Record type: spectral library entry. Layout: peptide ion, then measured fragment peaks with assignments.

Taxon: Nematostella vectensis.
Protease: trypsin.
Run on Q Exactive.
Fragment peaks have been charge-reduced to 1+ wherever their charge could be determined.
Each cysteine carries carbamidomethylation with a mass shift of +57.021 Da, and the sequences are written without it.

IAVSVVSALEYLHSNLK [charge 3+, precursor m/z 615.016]
m/z: 129.103; h: 0.288; annotation: y1-H2O
m/z: 130.087; h: 0.130; annotation: y1-NH3
m/z: 136.076; h: 0.416; annotation: imm(Y)
m/z: 143.118; h: 0.106; annotation: internal AV-CO
m/z: 147.113; h: 0.159; annotation: y1
m/z: 157.134; h: 0.677; annotation: a2
m/z: 159.113; h: 0.334; annotation: internal VS-CO
m/z: 169.097; h: 0.096; annotation: internal VS-H2O
m/z: 171.113; h: 0.113; annotation: internal AV
m/z: 171.149; h: 0.094
m/z: 173.129; h: 0.106
m/z: 175.119; h: 0.103
m/z: 185.129; h: 1.000; annotation: b2
m/z: 187.108; h: 0.417; annotation: internal VS
m/z: 199.181; h: 0.070
m/z: 201.123; h: 0.135
m/z: 207.113; h: 0.157
m/z: 228.133; h: 0.100; annotation: internal NL
m/z: 235.108; h: 0.081
m/z: 238.094; h: 0.197
m/z: 239.176; h: 0.081
m/z: 240.134; h: 0.151; annotation: internal AVS-H2O
m/z: 248.161; h: 0.145
m/z: 258.145; h: 0.153; annotation: internal AVS
m/z: 260.196; h: 0.099; annotation: y2
m/z: 268.166; h: 0.358; annotation: internal VSV-H2O
m/z: 272.160; h: 0.085; annotation: internal SAL
m/z: 284.197; h: 0.112; annotation: b3
m/z: 286.176; h: 0.228; annotation: internal VSV
m/z: 309.128; h: 0.110
m/z: 339.203; h: 0.169
m/z: 353.218; h: 0.139; annotation: b4-H2O
m/z: 355.197; h: 0.091
m/z: 357.213; h: 0.080; annotation: y3-NH3
m/z: 371.230; h: 0.149; annotation: b4
m/z: 408.223; h: 0.091
m/z: 426.235; h: 0.137
m/z: 444.247; h: 0.065; annotation: y4-NH3
m/z: 461.271; h: 0.274; annotation: y4
m/z: 572.245; h: 0.090
m/z: 598.332; h: 0.423; annotation: y5
m/z: 678.367; h: 0.068; annotation: y12-H2O++
m/z: 711.415; h: 0.237; annotation: y6
m/z: 755.361; h: 0.104
m/z: 776.426; h: 0.074
m/z: 814.411; h: 0.077
m/z: 874.477; h: 0.445; annotation: y7
m/z: 920.560; h: 0.069
m/z: 986.508; h: 0.064
m/z: 991.600; h: 0.094
m/z: 1003.519; h: 0.530; annotation: y8
m/z: 1116.602; h: 0.543; annotation: y9
m/z: 1187.644; h: 0.448; annotation: y10
m/z: 1210.679; h: 0.379
m/z: 1228.703; h: 0.368
m/z: 1256.654; h: 0.076; annotation: y11-H2O
m/z: 1274.673; h: 0.960; annotation: y11
m/z: 1323.766; h: 0.147
m/z: 1373.741; h: 0.807; annotation: y12
m/z: 1464.722; h: 0.093
m/z: 1472.807; h: 0.176; annotation: y13
m/z: 1559.840; h: 0.312; annotation: y14
m/z: 1658.903; h: 0.190; annotation: y15
m/z: 1665.922; h: 0.111
Certainty: 99%

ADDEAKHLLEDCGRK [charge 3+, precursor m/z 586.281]
m/z: 129.102; h: 0.576; annotation: y1-H2O
m/z: 130.086; h: 0.082; annotation: y1-NH3
m/z: 131.118; h: 0.080
m/z: 136.076; h: 0.067
m/z: 141.066; h: 0.126
m/z: 147.113; h: 0.113; annotation: y1
m/z: 157.097; h: 0.209
m/z: 159.076; h: 0.108; annotation: a2
m/z: 159.091; h: 0.058
m/z: 159.113; h: 0.246
m/z: 173.128; h: 0.049
m/z: 175.118; h: 0.063
m/z: 183.113; h: 0.065
m/z: 187.071; h: 0.132; annotation: b2
m/z: 187.108; h: 0.233
m/z: 201.122; h: 0.058
m/z: 216.098; h: 0.100
m/z: 225.121; h: 0.058
m/z: 228.134; h: 0.197
m/z: 242.150; h: 0.121
m/z: 244.165; h: 0.140
m/z: 248.159; h: 0.061
m/z: 270.145; h: 0.064
m/z: 315.200; h: 0.056
m/z: 344.189; h: 0.055
m/z: 474.255; h: 0.205
m/z: 518.251; h: 0.059
m/z: 520.264; h: 0.204; annotation: y4
m/z: 556.255; h: 0.064
m/z: 628.344; h: 0.065; annotation: y10++
m/z: 635.296; h: 0.098; annotation: y5
m/z: 646.318; h: 0.102
m/z: 721.387; h: 0.171
m/z: 722.377; h: 0.053
m/z: 728.372; h: 0.080; annotation: y12++
m/z: 749.321; h: 0.179; annotation: b7-H2O
m/z: 759.401; h: 0.220
m/z: 764.333; h: 0.208; annotation: y6
m/z: 799.412; h: 0.566
m/z: 843.399; h: 0.067; annotation: y14++
m/z: 844.424; h: 0.090
m/z: 852.413; h: 0.070
m/z: 868.435; h: 0.172
m/z: 870.430; h: 0.085
m/z: 877.409; h: 0.064
m/z: 877.421; h: 0.124; annotation: y7
m/z: 880.411; h: 0.126; annotation: b8
m/z: 886.436; h: 0.134
m/z: 887.452; h: 0.170
m/z: 931.473; h: 0.210
m/z: 943.463; h: 0.130
m/z: 944.452; h: 0.058
m/z: 971.477; h: 0.112
m/z: 986.528; h: 0.131
m/z: 990.491; h: 0.078; annotation: y8
m/z: 996.510; h: 0.070
m/z: 1014.501; h: 0.208
m/z: 1127.553; h: 0.174; annotation: y9
m/z: 1170.536; h: 1.000
m/z: 1206.683; h: 0.194
m/z: 1326.686; h: 0.146; annotation: y11
m/z: 1570.766; h: 0.458; annotation: y13
m/z: 1685.770; h: 0.150; annotation: y14
m/z: 1738.796; h: 0.067
Certainty: 99%

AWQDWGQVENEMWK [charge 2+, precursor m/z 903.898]
m/z: 129.102; h: 0.197; annotation: y1-H2O
m/z: 130.065; h: 0.143
m/z: 130.086; h: 0.142; annotation: y1-NH3
m/z: 132.081; h: 0.208
m/z: 147.113; h: 0.222; annotation: y1
m/z: 159.092; h: 0.456; annotation: imm(W)
m/z: 169.134; h: 0.125
m/z: 175.119; h: 0.099
m/z: 187.087; h: 0.464
m/z: 197.128; h: 0.126
m/z: 201.123; h: 0.151; annotation: internal VE-CO
m/z: 226.118; h: 0.098
m/z: 227.067; h: 0.082
m/z: 229.118; h: 0.191; annotation: internal VE
m/z: 230.129; h: 0.432; annotation: a2
m/z: 231.061; h: 0.080
m/z: 244.093; h: 0.333; annotation: internal QD
m/z: 258.124; h: 0.740; annotation: b2
m/z: 307.143; h: 0.092
m/z: 312.154; h: 0.100
m/z: 315.144; h: 0.088; annotation: internal WQ
m/z: 330.166; h: 0.092
m/z: 333.192; h: 0.323; annotation: y2
m/z: 373.142; h: 0.085
m/z: 386.183; h: 0.091; annotation: b3
m/z: 388.098; h: 0.231
m/z: 413.144; h: 0.154
m/z: 430.173; h: 0.173; annotation: internal WQD
m/z: 459.173; h: 0.117
m/z: 464.232; h: 0.222; annotation: y3
m/z: 470.167; h: 0.100
m/z: 487.166; h: 0.379
m/z: 501.208; h: 0.278; annotation: b4
m/z: 558.204; h: 0.540
m/z: 593.278; h: 0.125; annotation: y4
m/z: 629.241; h: 0.537
m/z: 659.291; h: 0.117; annotation: a5
m/z: 687.290; h: 0.114; annotation: b5
m/z: 691.331; h: 0.134
m/z: 707.318; h: 0.313; annotation: y5
m/z: 742.327; h: 0.134
m/z: 753.298; h: 0.135
m/z: 820.376; h: 0.313
m/z: 836.357; h: 0.480; annotation: y6
m/z: 868.321; h: 0.150
m/z: 932.552; h: 0.204
m/z: 935.432; h: 0.493; annotation: y7
m/z: 967.397; h: 0.344
m/z: 1045.468; h: 0.099; annotation: y8-H2O
m/z: 1063.489; h: 0.140; annotation: y8
m/z: 1066.459; h: 0.385
m/z: 1076.566; h: 0.090
m/z: 1103.490; h: 0.079; annotation: y9-NH3
m/z: 1120.507; h: 1.000; annotation: y9
m/z: 1147.598; h: 0.257
m/z: 1160.663; h: 0.115
m/z: 1179.549; h: 0.223
m/z: 1250.591; h: 0.134
m/z: 1306.593; h: 0.542; annotation: y10
m/z: 1321.626; h: 0.107
m/z: 1421.613; h: 0.359; annotation: y11
m/z: 1422.639; h: 0.223
m/z: 1531.661; h: 0.233; annotation: y12-H2O
m/z: 1549.694; h: 0.084
Certainty: 99%

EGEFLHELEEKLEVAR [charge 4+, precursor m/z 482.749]
m/z: 133.043; h: 0.093
m/z: 136.076; h: 0.441
m/z: 141.066; h: 0.116
m/z: 157.097; h: 0.088
m/z: 159.092; h: 0.070
m/z: 166.086; h: 0.504
m/z: 169.061; h: 0.201; annotation: b2-H2O
m/z: 175.120; h: 0.127; annotation: y1
m/z: 177.102; h: 0.101
m/z: 183.149; h: 0.064
m/z: 184.074; h: 0.054
m/z: 187.071; h: 0.051; annotation: b2
m/z: 201.123; h: 0.059
m/z: 205.097; h: 0.067
m/z: 215.139; h: 0.091; annotation: internal EL-CO
m/z: 223.108; h: 0.173
m/z: 231.113; h: 0.132
m/z: 233.165; h: 0.119
m/z: 240.134; h: 0.122
m/z: 243.133; h: 0.099; annotation: internal EL
m/z: 244.165; h: 0.055
m/z: 246.156; h: 0.081; annotation: y2
m/z: 251.103; h: 0.146
m/z: 251.150; h: 0.158; annotation: internal LH
m/z: 267.110; h: 0.107; annotation: internal HE
m/z: 279.169; h: 0.066
m/z: 283.143; h: 0.066
m/z: 298.103; h: 0.082; annotation: b3-H2O
m/z: 298.174; h: 0.054
m/z: 308.106; h: 0.054
m/z: 326.117; h: 0.161
m/z: 345.224; h: 0.278; annotation: y3
m/z: 358.226; h: 0.065; annotation: y6++
m/z: 371.175; h: 0.053
m/z: 380.192; h: 0.091; annotation: internal LHE
m/z: 398.221; h: 0.057; annotation: internal FLH
m/z: 399.167; h: 0.117
m/z: 431.213; h: 0.062
m/z: 474.267; h: 0.585; annotation: y4
m/z: 510.251; h: 0.057
m/z: 528.269; h: 0.062
m/z: 569.296; h: 0.052
m/z: 587.351; h: 0.668; annotation: y5
m/z: 638.282; h: 0.100
m/z: 641.350; h: 0.071
m/z: 643.323; h: 0.052
m/z: 686.486; h: 0.075
m/z: 694.354; h: 0.099
m/z: 715.450; h: 0.076; annotation: y6
m/z: 724.381; h: 0.051
m/z: 751.372; h: 0.076
m/z: 807.443; h: 0.130
m/z: 826.477; h: 0.114; annotation: y7-H2O
m/z: 844.487; h: 0.142; annotation: y7
m/z: 879.459; h: 0.061
m/z: 955.519; h: 0.213; annotation: y8-H2O
m/z: 973.529; h: 0.107; annotation: y8
m/z: 1086.616; h: 0.107; annotation: y9
m/z: 1197.651; h: 0.144; annotation: y10-H2O
m/z: 1215.660; h: 0.227; annotation: y10
m/z: 1352.718; h: 1.000; annotation: y11
m/z: 1465.801; h: 0.288; annotation: y12
m/z: 1612.869; h: 0.193; annotation: y13
m/z: 1723.901; h: 0.211; annotation: y14-H2O
Certainty: 99%